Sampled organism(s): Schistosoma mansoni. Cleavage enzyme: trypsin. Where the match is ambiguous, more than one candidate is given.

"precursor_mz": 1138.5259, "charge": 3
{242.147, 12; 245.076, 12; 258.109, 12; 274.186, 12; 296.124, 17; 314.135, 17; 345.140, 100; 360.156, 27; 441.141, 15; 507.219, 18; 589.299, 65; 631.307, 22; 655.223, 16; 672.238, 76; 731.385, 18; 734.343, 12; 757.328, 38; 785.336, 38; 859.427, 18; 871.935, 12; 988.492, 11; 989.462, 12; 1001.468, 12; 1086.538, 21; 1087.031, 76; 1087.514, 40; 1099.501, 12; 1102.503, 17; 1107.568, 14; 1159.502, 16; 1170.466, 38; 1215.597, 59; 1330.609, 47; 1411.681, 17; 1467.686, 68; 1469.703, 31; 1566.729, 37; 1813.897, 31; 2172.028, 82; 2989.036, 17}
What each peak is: {"242.147": "int QL", "245.076": "int DE", "258.109": "int EQ", "296.124": "int PTD-18", "314.135": "int PTD", "345.140": "b3", "360.156": "int PFD", "507.219": "int PFDF", "631.307": "y6", "734.343": "y13^2", "859.427": "y8", "1086.538": "y19^2", "1102.503": "y10", "1215.597": "y11", "1330.609": "y12", "1467.686": "y13", "1469.703": "y26-18^2", "1566.729": "y14", "2172.028": "y19"}
Candidates, best first:
#1 SEQLPTDENDIPFDFVVHDINEEVGGNLDR - fairly confident
Mass error: -4.0 ppm
Matched intensity: 52%
Cleavages seen: 9 of 29
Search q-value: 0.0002
Protein match: Putative rhoptry associated membrane antigen (A0A3Q0KHA7)
Protein positions: 305-334
Protein's organism: Schistosoma mansoni
Measured neutral mass: 3412.556 Da
Order taken from the database: S1-Q3, L4-I11, P12-V16, N21-E22, E23-V24, G25-R30